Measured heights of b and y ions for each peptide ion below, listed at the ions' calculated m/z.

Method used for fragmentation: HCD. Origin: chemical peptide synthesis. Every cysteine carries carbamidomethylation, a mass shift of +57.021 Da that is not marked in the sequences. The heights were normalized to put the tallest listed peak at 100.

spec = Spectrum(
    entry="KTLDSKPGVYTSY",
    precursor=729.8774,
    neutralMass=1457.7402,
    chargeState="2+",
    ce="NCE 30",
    mz_array=[182.08, 230.15, 269.11, 343.23, 370.16, 414.23, 458.26, 463.77, 501.25, 533.22, 545.29, 545.30, 595.82, 615.31, 639.34, 673.39, 770.44, 786.37, 827.46, 914.46, 926.53, 1001.49, 1089.59, 1116.52, 1190.64, 1229.60],
    intensity_array=[47, 40, 100, 20, 26, 3, 60, 6, 3, 14, 39, 39, 24, 2, 24, 51, 3, 78, 4, 8, 25, 29, 15, 13, 2, 3],
    ion=["y(1)", "b(2)", "y(2)", "b(3)", "y(3)", "b(8)^2", "b(4)", "b(9)^2", "y(9)^2", "y(4)", "b(5)", "b(10)^2", "b(11)^2", "y(11)^2", "b(12)^2", "b(6)", "b(7)", "y(7)", "b(8)", "y(8)", "b(9)", "y(9)", "b(10)", "y(10)", "b(11)", "y(11)"]
)

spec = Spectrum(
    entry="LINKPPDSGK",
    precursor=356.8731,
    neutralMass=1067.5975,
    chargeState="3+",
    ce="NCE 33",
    mz_array=[147.11, 204.13, 227.18, 252.13, 291.17, 300.65, 341.22, 364.70, 406.19, 421.72, 503.25, 566.37, 600.30, 728.39, 842.44],
    intensity_array=[6, 5, 2, 1, 20, 6, 1, 2, 8, 2, 36, 1, 100, 5, 2],
    ion=["y(1)", "y(2)", "b(2)", "y(5)^2", "y(3)", "y(6)^2", "b(3)", "y(7)^2", "y(4)", "y(8)^2", "y(5)", "b(5)", "y(6)", "y(7)", "y(8)"]
)

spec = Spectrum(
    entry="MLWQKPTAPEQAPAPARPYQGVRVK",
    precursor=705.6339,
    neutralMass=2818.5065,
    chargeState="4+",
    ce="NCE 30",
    mz_array=[147.11, 245.13, 424.25, 431.21, 443.24, 478.75, 480.28, 503.96, 527.28, 559.27, 591.80, 622.01, 635.87, 645.69, 671.39, 687.36, 691.35, 711.72, 719.92, 754.42, 755.44, 819.47, 859.13, 883.99, 885.47, 932.51, 956.50, 1067.08, 1182.60, 1381.69],
    intensity_array=[1, 7, 3, 3, 1, 1, 7, 1, 1, 3, 1, 5, 21, 1, 6, 1, 3, 2, 100, 4, 21, 10, 4, 4, 1, 4, 8, 7, 2, 2],
    ion=["y(1)", "b(2)", "y(11)^3", "b(3)", "b(7)^2", "b(8)^2", "y(13)^3", "y(14)^3", "b(9)^2", "b(4)", "b(10)^2", "y(17)^3", "y(11)^2", "y(18)^3", "y(12)^2", "b(5)", "b(12)^2", "y(20)^3", "y(13)^2", "y(21)^3", "y(14)^2", "y(15)^2", "y(23)^3", "y(16)^2", "b(7)", "y(17)^2", "b(8)", "y(20)^2", "b(10)", "b(12)"]
)

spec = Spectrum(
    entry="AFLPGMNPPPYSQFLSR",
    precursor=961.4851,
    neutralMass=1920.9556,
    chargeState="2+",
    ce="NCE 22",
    mz_array=[175.12, 219.11, 262.15, 332.20, 522.30, 596.31, 617.31, 731.35, 795.89, 828.41, 852.43, 1094.56, 1191.62, 1305.66, 1493.72, 1590.77, 1747.85],
    intensity_array=[2, 5, 2, 3, 2, 6, 8, 19, 100, 2, 14, 7, 42, 11, 2, 5, 1],
    ion=["y(1)", "b(2)", "y(2)", "b(3)", "y(4)", "y(10)^2", "b(6)", "b(7)", "y(14)^2", "b(8)", "y(15)^2", "y(9)", "y(10)", "y(11)", "y(13)", "y(14)", "b(16)"]
)

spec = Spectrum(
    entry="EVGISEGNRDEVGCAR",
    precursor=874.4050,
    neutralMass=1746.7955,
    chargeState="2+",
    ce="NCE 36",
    mz_array=[175.12, 286.14, 463.21, 562.28, 567.26, 691.32, 806.35, 809.88, 1057.49],
    intensity_array=[77, 73, 17, 74, 100, 73, 21, 70, 66],
    ion=["y(1)", "b(3)", "y(4)", "y(5)", "y(10)^2", "y(6)", "y(7)", "y(15)^2", "b(10)"]
)

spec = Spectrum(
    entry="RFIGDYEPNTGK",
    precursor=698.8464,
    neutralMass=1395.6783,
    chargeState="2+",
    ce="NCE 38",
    mz_array=[147.11, 204.13, 304.18, 305.18, 417.26, 419.22, 441.21, 474.28, 516.28, 589.31, 597.28, 645.32, 752.37, 808.38, 881.42, 978.47, 980.43, 1092.51, 1093.52, 1193.56, 1250.58],
    intensity_array=[31, 41, 3, 39, 6, 8, 2, 5, 37, 100, 1, 2, 28, 3, 98, 3, 1, 17, 10, 3, 4],
    ion=["y(1)", "y(2)", "b(2)", "y(3)", "b(3)", "y(4)", "b(7)^2", "b(4)", "y(5)", "b(5)", "b(10)^2", "y(6)", "b(6)", "y(7)", "b(7)", "b(8)", "y(9)", "b(9)", "y(10)", "b(10)", "b(11)"]
)

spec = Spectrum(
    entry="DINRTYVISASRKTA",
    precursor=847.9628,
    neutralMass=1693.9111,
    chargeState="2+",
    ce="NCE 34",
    mz_array=[229.12, 319.20, 499.26, 562.33, 633.37, 688.87, 720.40, 733.91, 752.92, 790.45, 803.44, 833.48, 862.44, 932.55, 975.53, 1095.62, 1196.66, 1220.63],
    intensity_array=[10, 6, 13, 6, 6, 16, 8, 9, 18, 100, 9, 26, 13, 12, 11, 12, 21, 9],
    ion=["b(2)", "y(3)", "b(4)", "y(5)", "y(6)", "b(12)^2", "y(7)", "y(13)^2", "b(13)^2", "y(14)^2", "b(14)^2", "y(8)", "b(7)", "y(9)", "b(8)", "y(10)", "y(11)", "b(11)"]
)

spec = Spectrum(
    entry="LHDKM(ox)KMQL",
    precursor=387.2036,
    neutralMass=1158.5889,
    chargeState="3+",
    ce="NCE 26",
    mz_array=[132.10, 251.15, 455.23, 514.75, 523.76, 666.33],
    intensity_array=[31, 56, 22, 18, 100, 9],
    ion=["y(1)", "b(2)", "y(7)^2", "b(8)^2", "y(8)^2", "y(5)"]
)

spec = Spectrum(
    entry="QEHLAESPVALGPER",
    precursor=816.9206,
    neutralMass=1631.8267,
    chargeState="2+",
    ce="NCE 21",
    mz_array=[175.12, 395.17, 401.21, 458.24, 508.25, 571.32, 579.29, 688.37, 708.33, 795.36, 838.48, 925.51, 1054.55, 1125.59, 1175.61, 1238.67],
    intensity_array=[13, 18, 13, 26, 30, 10, 19, 100, 24, 17, 34, 33, 39, 56, 16, 21],
    ion=["y(1)", "b(3)", "y(3)", "y(4)", "b(4)", "y(5)", "b(5)", "y(13)^2", "b(6)", "b(7)", "y(8)", "y(9)", "y(10)", "y(11)", "b(11)", "y(12)"]
)

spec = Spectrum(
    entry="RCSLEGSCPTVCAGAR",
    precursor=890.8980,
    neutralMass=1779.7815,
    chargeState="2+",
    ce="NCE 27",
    mz_array=[175.12, 374.21, 534.25, 646.30, 950.38, 991.44, 1135.50, 1247.55, 1464.66, 1606.68, 1624.69],
    intensity_array=[62, 11, 15, 86, 45, 12, 100, 28, 17, 22, 28],
    ion=["y(1)", "y(4)", "y(5)", "b(5)", "b(8)", "y(9)", "y(11)", "b(11)", "y(14)", "b(15)", "y(15)"]
)

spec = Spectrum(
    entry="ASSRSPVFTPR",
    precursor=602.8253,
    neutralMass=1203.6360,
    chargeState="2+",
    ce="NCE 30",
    mz_array=[159.08, 175.12, 272.17, 402.21, 489.24, 520.29, 685.36, 716.41, 803.44, 832.43, 933.48, 1030.53],
    intensity_array=[7, 62, 39, 47, 35, 20, 21, 100, 96, 44, 72, 10],
    ion=["b(2)", "y(1)", "y(2)", "b(4)", "b(5)", "y(4)", "b(7)", "y(6)", "y(7)", "b(8)", "b(9)", "b(10)"]
)

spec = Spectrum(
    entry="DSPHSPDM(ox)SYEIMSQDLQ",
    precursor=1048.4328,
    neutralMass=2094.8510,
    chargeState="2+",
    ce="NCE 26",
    mz_array=[147.08, 260.16, 375.19, 437.18, 503.25, 524.21, 590.28, 631.74, 688.28, 721.32, 753.80, 797.31, 834.40, 861.34, 883.33, 918.86, 947.40, 975.40, 1133.42, 1262.46, 1375.55, 1506.59],
    intensity_array=[100, 60, 20, 10, 20, 18, 38, 33, 37, 34, 26, 8, 13, 10, 10, 67, 16, 25, 15, 43, 56, 25],
    ion=["y(1)", "y(2)", "y(3)", "b(4)", "y(4)", "b(5)", "y(5)", "b(11)^2", "b(12)^2", "y(6)", "b(13)^2", "b(14)^2", "y(7)", "b(15)^2", "b(8)", "b(16)^2", "y(16)^2", "b(17)^2", "b(10)", "b(11)", "b(12)", "b(13)"]
)

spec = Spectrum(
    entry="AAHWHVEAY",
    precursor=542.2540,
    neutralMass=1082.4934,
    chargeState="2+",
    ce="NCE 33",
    mz_array=[143.08, 182.08, 253.12, 280.14, 302.14, 351.68, 382.16, 416.20, 451.72, 466.22, 471.22, 481.23, 506.74, 603.28, 618.29, 702.35, 804.37, 831.39, 902.43, 941.43],
    intensity_array=[8, 96, 40, 45, 39, 36, 2, 82, 18, 30, 8, 1, 2, 100, 7, 27, 7, 23, 8, 4],
    ion=["b(2)", "y(1)", "y(2)", "b(3)", "b(5)^2", "b(6)^2", "y(3)", "b(7)^2", "b(8)^2", "b(4)", "y(7)^2", "y(4)", "y(8)^2", "b(5)", "y(5)", "b(6)", "y(6)", "b(7)", "b(8)", "y(7)"]
)

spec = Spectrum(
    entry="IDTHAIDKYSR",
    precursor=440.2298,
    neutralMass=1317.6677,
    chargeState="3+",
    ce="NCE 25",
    mz_array=[175.12, 213.11, 229.12, 234.12, 262.15, 269.63, 277.16, 326.18, 330.17, 334.67, 383.69, 391.21, 425.21, 426.73, 447.74, 467.22, 495.26, 529.27, 538.26, 545.79, 553.31, 572.79, 603.30, 651.35, 668.34, 766.37, 781.42, 852.46, 894.47, 989.52],
    intensity_array=[1, 1, 10, 1, 3, 1, 4, 1, 1, 2, 1, 1, 11, 6, 1, 1, 20, 1, 6, 47, 6, 1, 100, 1, 5, 2, 4, 8, 1, 1],
    ion=["y(1)", "y(3)^2", "b(2)", "b(4)^2", "y(2)", "b(5)^2", "y(4)^2", "b(6)^2", "b(3)", "y(5)^2", "b(7)^2", "y(6)^2", "y(3)", "y(7)^2", "b(8)^2", "b(4)", "y(8)^2", "b(9)^2", "b(5)", "y(9)^2", "y(4)", "b(10)^2", "y(10)^2", "b(6)", "y(5)", "b(7)", "y(6)", "y(7)", "b(8)", "y(8)"]
)